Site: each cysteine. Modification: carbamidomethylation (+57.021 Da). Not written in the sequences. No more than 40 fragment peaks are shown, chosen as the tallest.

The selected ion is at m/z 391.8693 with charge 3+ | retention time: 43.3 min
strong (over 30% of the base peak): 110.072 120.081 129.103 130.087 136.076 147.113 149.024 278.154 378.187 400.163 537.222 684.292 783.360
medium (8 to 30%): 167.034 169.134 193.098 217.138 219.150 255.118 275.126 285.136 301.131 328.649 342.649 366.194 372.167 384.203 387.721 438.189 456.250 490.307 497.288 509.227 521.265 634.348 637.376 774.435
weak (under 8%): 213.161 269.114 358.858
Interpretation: [+42.0106]-GYHHFVLMK
Probability: 0.99
Monoisotopic mass: 1172.5801 Da | Explained intensity: 81% | Precursor neutral mass: 1172.586 Da
Peak labels:
120.081: imm. F
537.222: b4
136.076: imm. Y
147.113: y1
110.072: imm. H
684.292: b5
400.163: b3
130.087: y1-NH3
783.360: b6
129.103: y1-H2O
278.154: y2
301.131: int(YH)
490.307: y4
342.649: b5^2+
509.227: a4
456.250: y7^2+
275.126: int(HH)
387.721: y6^2+
774.435: y6
637.376: y5
372.167: a3
384.203: int(HFV)
497.288: int(HFVL)
438.189: int(YHH)
285.136: int(HF)
521.265: int(HHFV)
358.858: y8^3+
269.114: b4^2+
213.161: int(VL)

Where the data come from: Species: Homo sapiens. The proteins were cleaved with trypsin. The experiment used HCD for fragmentation.